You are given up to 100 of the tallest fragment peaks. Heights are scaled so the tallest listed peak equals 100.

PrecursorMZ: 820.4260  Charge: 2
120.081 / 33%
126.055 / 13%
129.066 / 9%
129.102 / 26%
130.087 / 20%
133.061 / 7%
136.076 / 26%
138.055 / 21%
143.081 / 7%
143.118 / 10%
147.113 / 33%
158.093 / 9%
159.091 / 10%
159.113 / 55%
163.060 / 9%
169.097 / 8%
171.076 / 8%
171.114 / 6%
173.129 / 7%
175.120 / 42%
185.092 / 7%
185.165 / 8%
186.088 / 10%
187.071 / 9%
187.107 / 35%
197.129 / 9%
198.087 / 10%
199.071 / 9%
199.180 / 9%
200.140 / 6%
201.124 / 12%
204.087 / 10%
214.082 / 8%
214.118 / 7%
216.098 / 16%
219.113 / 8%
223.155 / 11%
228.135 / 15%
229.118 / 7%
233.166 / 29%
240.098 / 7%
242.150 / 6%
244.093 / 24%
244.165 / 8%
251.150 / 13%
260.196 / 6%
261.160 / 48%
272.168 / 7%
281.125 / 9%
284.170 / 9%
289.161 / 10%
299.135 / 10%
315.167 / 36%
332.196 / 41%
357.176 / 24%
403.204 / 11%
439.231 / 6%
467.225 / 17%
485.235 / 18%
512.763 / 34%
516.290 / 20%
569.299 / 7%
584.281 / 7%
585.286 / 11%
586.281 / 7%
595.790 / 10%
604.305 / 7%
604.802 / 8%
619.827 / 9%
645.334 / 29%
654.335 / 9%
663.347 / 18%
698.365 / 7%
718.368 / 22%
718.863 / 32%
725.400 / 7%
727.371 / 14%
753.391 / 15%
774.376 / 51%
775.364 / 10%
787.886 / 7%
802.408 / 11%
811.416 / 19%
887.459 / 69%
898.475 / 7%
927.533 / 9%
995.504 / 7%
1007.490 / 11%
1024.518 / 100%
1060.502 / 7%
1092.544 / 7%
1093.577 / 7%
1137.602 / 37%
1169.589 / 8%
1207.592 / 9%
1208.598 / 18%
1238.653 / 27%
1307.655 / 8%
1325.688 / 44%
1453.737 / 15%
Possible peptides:
- SVQSTLHLEELNNR (prob. 0.99)
PTMs: none | Mass error: +3.0 ppm | Explained intensity: 56% | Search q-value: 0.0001 | Protein: mRNA transport homolog 4 (mtr-4, Q23223) | Protein's organism: Caenorhabditis elegans | Residues whose order the peaks leave open: S1-V2
Explained peaks: y_1-NH3 = 158.093, a_2 = 159.113, b_2-H2O = 169.097, y_1 = 175.120, b_2 = 187.107, QS-H2O internal = 198.087, VQ-CO internal = 200.140, QS internal = 216.098, LH-CO internal = 223.155, VQ internal = 228.135, LH internal = 251.150, y_2 = 289.161, b_3 = 315.167, ELN internal = 357.176, y_3 = 403.204, STLH internal = 439.231, b_5-H2O = 485.235, y_8^2 = 512.763, y_4 = 516.290, y_9^2 = 569.299, y_10^2 = 619.827, y_5 = 645.334, y_11-H2O^2 = 654.335, y_11^2 = 663.347, y_12-H2O^2 = 718.368, y_12-NH3^2 = 718.863, a_7 = 725.400, y_12^2 = 727.371, b_7 = 753.391, y_6 = 774.376, p-H2O^2 = 811.416, y_7 = 887.459, b_9 = 995.504, y_8-NH3 = 1007.490, y_8 = 1024.518, y_9 = 1137.602, y_10 = 1238.653, y_11-H2O = 1307.655, y_11 = 1325.688, y_12 = 1453.737

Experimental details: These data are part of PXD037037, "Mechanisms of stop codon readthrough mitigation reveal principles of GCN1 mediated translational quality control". The study covers Caenorhabditis elegans and Homo sapiens. Enzyme: trypsin. Instrument: Q Exactive HF, HCD.